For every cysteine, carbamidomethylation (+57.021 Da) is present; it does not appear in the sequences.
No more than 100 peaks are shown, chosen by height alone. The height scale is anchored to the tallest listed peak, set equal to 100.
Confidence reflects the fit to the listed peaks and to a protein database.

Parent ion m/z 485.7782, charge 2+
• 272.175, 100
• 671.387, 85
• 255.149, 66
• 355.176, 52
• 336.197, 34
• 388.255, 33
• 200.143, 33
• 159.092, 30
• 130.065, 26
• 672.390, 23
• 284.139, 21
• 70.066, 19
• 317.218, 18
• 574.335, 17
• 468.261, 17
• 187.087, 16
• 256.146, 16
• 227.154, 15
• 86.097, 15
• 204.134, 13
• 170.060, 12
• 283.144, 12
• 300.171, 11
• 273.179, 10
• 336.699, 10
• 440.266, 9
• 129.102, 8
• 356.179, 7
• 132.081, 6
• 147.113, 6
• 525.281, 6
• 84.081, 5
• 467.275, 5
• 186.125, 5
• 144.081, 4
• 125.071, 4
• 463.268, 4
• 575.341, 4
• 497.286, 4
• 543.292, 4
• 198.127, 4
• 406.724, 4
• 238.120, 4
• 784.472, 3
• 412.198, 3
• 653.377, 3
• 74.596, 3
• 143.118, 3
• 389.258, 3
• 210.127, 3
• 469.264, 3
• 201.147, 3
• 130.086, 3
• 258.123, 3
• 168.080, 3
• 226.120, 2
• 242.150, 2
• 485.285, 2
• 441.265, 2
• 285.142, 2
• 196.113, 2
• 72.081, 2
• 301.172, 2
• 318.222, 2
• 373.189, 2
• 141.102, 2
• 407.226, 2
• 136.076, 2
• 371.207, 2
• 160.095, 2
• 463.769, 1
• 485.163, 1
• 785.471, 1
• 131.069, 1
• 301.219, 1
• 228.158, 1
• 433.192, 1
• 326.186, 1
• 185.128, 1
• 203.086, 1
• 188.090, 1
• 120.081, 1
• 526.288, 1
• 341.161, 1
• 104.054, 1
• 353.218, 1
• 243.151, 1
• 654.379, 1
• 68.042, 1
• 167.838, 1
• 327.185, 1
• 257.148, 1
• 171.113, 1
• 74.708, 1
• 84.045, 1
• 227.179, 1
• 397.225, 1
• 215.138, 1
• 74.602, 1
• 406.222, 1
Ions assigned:
- 147.113: y1 +K
- 204.134: y2 +G
- 317.218: y3 +L
- 388.255: y4 +A
- 574.335: y5 +W
- 671.387: y6 +P
- 336.197: y6^2
- 784.472: y7 +L
- 300.171: b2 +WL
- 397.225: b3 +P
- 129.102: y1-H2O
- 130.086: y1-NH3
- 186.125: y2-H2O
- 272.175: a2
- 143.118: internal LG-CO
- 171.113: internal LG
- 185.128: internal AL
- 242.150: internal ALG
- 256.146: internal PW-CO
- 258.123: internal WA
- 284.139: internal PW
- 355.176: internal PWA
- 371.207: internal WAL
- 468.261: internal LPWA
- 525.281: internal PWALG
- 70.066: imm(P)
- 84.081: imm(K-NH3)
- 86.097: imm(L/I)
- 159.092: imm(W)
- 160.095: imm(W)+i
- 257.148: internal PW-CO+i
- 273.179: a2+i
- 285.142: internal PW+i
- 301.172: b2+i
- 318.222: y3+i
- 336.699: y6^2+i
- 356.179: internal PWA+i
- 389.258: y4+i
- 469.264: internal LPWA+i
- 526.288: internal PWALG+i
- 575.341: y5+i
- 672.390: y6+i
- 785.471: y7+i
Best hit: WLPWALGK
Reliability: 0.99
Modifications: none; Molecular formula: C50H71N11O9; Theoretical neutral mass: 969.5436 Da; Intensity explained: 67%; Cleavages seen: 7 of 7; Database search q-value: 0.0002; Protein: Dipeptidase (PBR_2039, D8DWK5); Position in protein: 250-257; Neutral mass: 969.542 Da; Residues the ladder does not order: none

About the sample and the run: This sample is of Segatella baroniae B14 origin. Recorded for this sample: strain: B14; material: cells; medium: M2-B. The sample was digested using trypsin. The instrument was Q Exactive HF, and the fragmentation method was HCD.